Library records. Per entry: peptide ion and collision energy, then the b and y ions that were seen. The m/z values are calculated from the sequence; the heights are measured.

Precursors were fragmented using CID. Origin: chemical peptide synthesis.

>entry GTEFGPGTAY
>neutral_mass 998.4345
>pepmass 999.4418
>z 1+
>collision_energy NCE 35
# m/z, Height, annotation
508.240, 999, y5
565.262, 845, y6
589.262, 26, b6
646.283, 77, b7
712.330, 615, y7
747.331, 435, b8
818.368, 999, b9
841.373, 179, y8

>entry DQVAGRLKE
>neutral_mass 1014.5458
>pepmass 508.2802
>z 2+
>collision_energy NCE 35
# m/z, Height, annotation
244.093, 20, b2
276.155, 50, y2
343.161, 290, b3
389.239, 30, y3
414.198, 60, b4
434.754, 30, b8^2
450.767, 300, y8^2
545.341, 40, y4
602.362, 559, y5
627.321, 80, b6
673.399, 999, y6
740.405, 170, b7
772.468, 679, y7
868.500, 80, b8

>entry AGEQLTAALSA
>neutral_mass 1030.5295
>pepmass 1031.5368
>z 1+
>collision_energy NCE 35
# m/z, Height, annotation
499.251, 20, b5
533.293, 10, y6
600.299, 40, b6
671.336, 120, b7
742.373, 310, b8
855.457, 999, b9
942.489, 539, b10

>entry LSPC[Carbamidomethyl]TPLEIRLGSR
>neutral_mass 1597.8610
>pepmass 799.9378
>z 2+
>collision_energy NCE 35
# m/z, Height, annotation
319.172, 20, y3
415.746, 10, y7^2
432.257, 80, y4
520.814, 90, y9^2
559.254, 30, b5
571.338, 90, y10^2
588.358, 20, y5
651.353, 30, y11^2
656.307, 10, b6
669.366, 60, b12^2
699.880, 999, y12^2
701.442, 450, y6
712.882, 10, b13^2
743.396, 160, y13^2
769.391, 100, b7
830.484, 20, y7
898.434, 40, b8
1011.518, 10, b9
1040.621, 100, y9
1141.669, 20, y10
1167.619, 40, b10
1280.703, 10, b11
1398.752, 20, y12
1424.757, 40, b13

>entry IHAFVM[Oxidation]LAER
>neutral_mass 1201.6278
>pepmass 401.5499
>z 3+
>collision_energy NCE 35
# m/z, Height, annotation
175.119, 40, y1
188.103, 10, y3^2
235.132, 10, b4^2
244.645, 80, y4^2
251.150, 20, b2
284.666, 10, b5^2
304.162, 200, y2
318.163, 290, y5^2
322.187, 20, b3
358.183, 999, b6^2
367.697, 30, y6^2
375.199, 450, y3
414.725, 330, b7^2
441.231, 20, y7^2
450.244, 220, b8^2
469.256, 40, b4
476.750, 30, y8^2
488.283, 709, y4
514.765, 30, b9^2
545.279, 10, y9^2
568.324, 210, b5
635.318, 50, y5
715.360, 140, b6
828.444, 20, b7

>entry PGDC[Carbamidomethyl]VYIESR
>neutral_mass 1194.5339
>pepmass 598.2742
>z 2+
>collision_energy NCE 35
# m/z, Height, annotation
175.119, 25, y1
262.151, 329, y2
270.108, 253, b3
391.194, 266, y3
430.139, 164, b4
463.724, 25, y7^2
504.278, 303, y4
521.237, 38, y8^2
529.208, 291, b5
549.748, 76, y9^2
667.341, 999, y5
692.271, 164, b6
766.409, 316, y6
805.355, 139, b7
926.440, 266, y7
934.398, 278, b8
1021.430, 63, b9
1041.467, 240, y8
1098.488, 303, y9

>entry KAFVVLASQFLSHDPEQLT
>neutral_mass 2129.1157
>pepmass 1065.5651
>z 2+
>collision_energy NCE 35
# m/z, Height, annotation
545.345, 20, b5
587.304, 40, y5
658.429, 30, b6
729.466, 40, b7
772.417, 20, b14^2
816.498, 20, b8
820.943, 20, b15^2
839.389, 20, y7
885.465, 50, b16^2
926.421, 60, y8
944.556, 30, b9
949.494, 450, b17^2
1006.036, 999, b18^2
1039.505, 30, y9
1091.625, 30, b10
1186.574, 30, y10
1204.709, 70, b11
1291.741, 30, b12
1401.664, 50, y12
1428.800, 30, b13
1472.702, 30, y13
1543.827, 130, b14
1585.786, 30, y14
1684.854, 10, y15
1769.922, 20, b16

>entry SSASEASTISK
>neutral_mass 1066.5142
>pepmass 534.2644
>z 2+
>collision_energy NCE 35
# m/z, Height, annotation
175.071, 130, b2
234.145, 290, y2
246.108, 80, b3
303.676, 20, y6^2
333.140, 120, b4
347.229, 120, y3
368.198, 10, y7^2
411.714, 40, y8^2
447.232, 310, y9^2
448.277, 320, y4
462.183, 240, b5
490.748, 100, y10^2
606.346, 999, y6
620.252, 90, b7
721.300, 40, b8
735.388, 549, y7
822.420, 909, y8
834.384, 110, b9
893.457, 789, y9
921.416, 80, b10
980.490, 10, y10

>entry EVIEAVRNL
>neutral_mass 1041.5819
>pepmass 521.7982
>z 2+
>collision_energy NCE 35
# m/z, Height, annotation
229.118, 240, b2
246.145, 140, y2
342.202, 120, b3
351.201, 30, y6^2
399.229, 30, b7^2
402.246, 999, y3
407.743, 490, y7^2
456.251, 290, b8^2
457.277, 60, y8^2
471.245, 90, b4
501.314, 609, y4
542.282, 170, b5
572.352, 629, y5
641.350, 240, b6
701.394, 679, y6
797.452, 240, b7
814.478, 569, y7
911.495, 80, b8
913.547, 30, y8

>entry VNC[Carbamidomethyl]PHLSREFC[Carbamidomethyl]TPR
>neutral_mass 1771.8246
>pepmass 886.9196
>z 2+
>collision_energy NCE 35
# m/z, Height, annotation
272.172, 116, y2
373.219, 93, y3
374.149, 186, b3
471.202, 23, b4
533.250, 116, y4
583.293, 23, y9^2
608.261, 209, b5
620.798, 116, b10^2
651.822, 46, y10^2
680.318, 999, y5
700.349, 674, y11^2
721.345, 279, b6
751.337, 209, b12^2
780.364, 372, y12^2
799.864, 209, b13^2
808.377, 163, b7
809.361, 441, y6
837.385, 93, y13^2
964.478, 209, b8
965.462, 116, y7
1052.494, 70, y8
1093.521, 720, b9
1165.578, 46, y9
1240.589, 186, b10
1400.620, 116, b11
1501.667, 279, b12
1598.720, 46, b13

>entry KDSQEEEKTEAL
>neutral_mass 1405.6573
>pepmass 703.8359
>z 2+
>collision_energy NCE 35
# m/z, Height, annotation
203.139, 10, y2
244.129, 60, b2
331.161, 30, b3
332.182, 30, y3
359.156, 50, b6^2
410.208, 60, y7^2
423.677, 20, b7^2
433.229, 120, y4
459.220, 60, b4
474.730, 70, y8^2
487.725, 60, b8^2
538.759, 120, y9^2
561.324, 170, y5
582.275, 50, y10^2
588.262, 250, b5
602.770, 739, b10^2
638.289, 999, b11^2
639.788, 120, y11^2
690.367, 180, y6
717.305, 200, b6
819.409, 140, y7
846.348, 420, b7
948.452, 70, y8
974.443, 400, b8
1075.490, 130, b9
1076.511, 70, y9
1163.543, 200, y10
1204.533, 20, b10
1278.570, 190, y11

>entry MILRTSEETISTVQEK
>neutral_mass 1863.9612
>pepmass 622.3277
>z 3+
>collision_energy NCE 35
# m/z, Height, annotation
245.132, 30, b2
276.155, 20, y2
346.185, 30, y6^2
402.727, 50, y7^2
404.214, 60, y3
416.223, 20, b7^2
453.251, 20, y8^2
480.745, 70, b8^2
503.282, 150, y4
514.317, 40, b4
517.772, 40, y9^2
531.268, 350, b9^2
582.293, 20, y10^2
587.810, 310, b10^2
604.330, 500, y5
615.365, 10, b5
631.326, 70, b11^2
681.850, 20, b12^2
691.362, 999, y6
702.397, 20, b6
731.385, 50, b13^2
754.384, 40, y13^2
795.414, 60, b14^2
804.446, 110, y7
810.926, 180, y14^2
831.439, 50, b7
859.935, 30, b15^2
867.468, 40, y15^2
905.494, 30, y8
960.482, 50, b8
1061.530, 130, b9
1174.614, 20, b10

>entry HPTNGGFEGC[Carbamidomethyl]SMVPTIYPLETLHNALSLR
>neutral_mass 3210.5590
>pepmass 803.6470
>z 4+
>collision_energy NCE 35
# m/z, Height, annotation
449.196, 10, b9^2
564.253, 20, b6
572.727, 20, b11^2
613.344, 160, y16^3
633.862, 50, y11^2
638.248, 100, b12^2
646.367, 60, y17^3
673.399, 40, y6
682.388, 20, y12^2
687.782, 370, b13^2
690.047, 30, y18^3
711.321, 20, b7
719.057, 20, y19^3
736.308, 30, b14^2
763.920, 50, y13^2
772.401, 50, y20^3
786.832, 70, b15^2
791.408, 40, y21^3
820.462, 20, y14^2
834.422, 10, y22^3
840.363, 30, b8
843.374, 20, b16^2
897.385, 10, b9
919.512, 999, y16^2
921.460, 80, y25^3
969.046, 160, y17^2
1034.567, 60, y18^2
1057.416, 10, b10
1078.083, 50, y19^2
1275.488, 20, b12
1374.557, 30, b13

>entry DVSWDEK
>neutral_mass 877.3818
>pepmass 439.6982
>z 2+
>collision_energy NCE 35
# m/z, Height, annotation
215.103, 290, b2
276.155, 40, y2
302.135, 30, b3
391.182, 20, y3
577.262, 50, y4
603.241, 30, b5
664.294, 999, y5